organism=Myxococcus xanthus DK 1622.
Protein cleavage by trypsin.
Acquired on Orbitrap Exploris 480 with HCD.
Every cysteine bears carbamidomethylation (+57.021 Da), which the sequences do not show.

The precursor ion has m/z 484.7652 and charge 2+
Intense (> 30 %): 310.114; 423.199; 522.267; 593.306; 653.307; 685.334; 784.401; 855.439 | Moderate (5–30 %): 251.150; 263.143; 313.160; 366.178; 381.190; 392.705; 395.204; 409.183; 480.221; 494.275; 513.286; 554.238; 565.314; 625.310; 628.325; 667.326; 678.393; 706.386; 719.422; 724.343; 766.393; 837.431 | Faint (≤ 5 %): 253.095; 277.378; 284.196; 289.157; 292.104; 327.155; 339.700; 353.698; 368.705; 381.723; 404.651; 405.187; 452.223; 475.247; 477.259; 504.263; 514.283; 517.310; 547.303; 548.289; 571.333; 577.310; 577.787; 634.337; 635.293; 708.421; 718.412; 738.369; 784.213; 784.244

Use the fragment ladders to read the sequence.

With m/z 484.7652 and charge 2+, the precursor has a neutral mass of 967.516 Da.

y ladder (C-terminus first), start = water + proton (19.018):
y2 263.143: +244.125 = a gap, perhaps F + P, or L/I + M
y4 513.286: +250.143 = a gap, perhaps H + L/I
y6 685.334: +172.048 = a gap, perhaps D + G
y7 784.401: +99.067 = V
y8 855.439: +71.038 = A
MH+ - last y ion: 113.08 = L/I

b series, read from the N-terminus, starting from a proton (1.007):
b ion 284.196: +283.189 = a gap that this step does not resolve
b ion 593.306: +309.110 = a gap that this step does not resolve
b ion 706.386: +113.080 = L/I
b ion 837.431: +131.045 = M
(MH+ - H2O) less the final b ion: 113.08 = L/I

From b 593.306, y 513.286 and the neutral mass: 137.06 = H

These steps get as far as LAV<172.048>HLML, leaving the gaps open. L = Leu or Ile.

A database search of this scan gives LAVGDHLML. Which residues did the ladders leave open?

GD weighs 172.048, for the gap of 172.048.
Its calculated mass is 967.516 Da, and the precursor gives 967.516.

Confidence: near certain
Assignments: 784.401 (y7); 855.439 (y8); 685.334 (y6); 423.199 (int(GDHL)); 593.306 (b6); 310.114 (int(GDH)); 409.183 (int(VGDH)); 706.386 (b7); 392.705 (y7²⁺); 837.431 (b8); 565.314 (a6); 513.286 (y4); 251.150 (int(HL)); 263.143 (y2); 766.393 (y7-H2O); 667.326 (y6-H2O); 366.178 (int(DHL)); 678.393 (a7); 284.196 (b3); 353.698 (b7²⁺); 253.095 (int(DH))